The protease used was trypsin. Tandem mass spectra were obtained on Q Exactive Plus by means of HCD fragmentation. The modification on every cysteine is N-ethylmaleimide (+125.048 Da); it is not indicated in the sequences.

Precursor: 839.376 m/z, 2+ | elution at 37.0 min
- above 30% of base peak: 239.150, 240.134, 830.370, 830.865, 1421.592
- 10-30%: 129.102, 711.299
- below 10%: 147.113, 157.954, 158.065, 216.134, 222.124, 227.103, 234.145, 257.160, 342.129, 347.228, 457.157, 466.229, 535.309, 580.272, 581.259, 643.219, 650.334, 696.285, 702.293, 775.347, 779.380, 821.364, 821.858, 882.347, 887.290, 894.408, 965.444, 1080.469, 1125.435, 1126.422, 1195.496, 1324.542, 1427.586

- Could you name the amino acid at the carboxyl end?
  Lysine (K)

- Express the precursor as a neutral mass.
  M = (m/z − 1.00728) × 2 = 1676.737 Da.

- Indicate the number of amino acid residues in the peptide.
  It has 15 residues.

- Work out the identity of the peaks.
  y1+ +K	147.11
y2+ +S	234.15
y3+ +L	347.23
y5+ +ST	535.31
y6+ +D	650.33
y7+ +E	779.38
y8+ +D	894.41
y9+ +A	965.44
y10+ +D	1080.47
y11+ +D	1195.50
y12+ +E	1324.54
y13+ +P	1421.59
y13++	711.30
y14++ +K	775.35
b2+ +QK	257.16
y1-H2O+	129.10
y2-H2O+	216.13
y13-H2O++	702.29
b2-H2O+	239.15
b2-NH3+	240.13
b4-NH3+	466.23
b5-H2O+	580.27
b5-NH3+	581.26
b6-NH3+	696.29
b8-NH3+	882.35
b10-H2O+	1125.44
b10-NH3+	1126.42
b13-NH3+	1427.59
p-H2O++	830.37
p-NH3++	830.87
internal PE	227.10
internal PED	342.13
internal PEDD	457.16
internal PEDDAD	643.22

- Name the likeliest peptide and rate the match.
  QKPEDDADEDSTLSK
Confidence: very high

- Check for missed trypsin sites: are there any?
  Zero missed sites.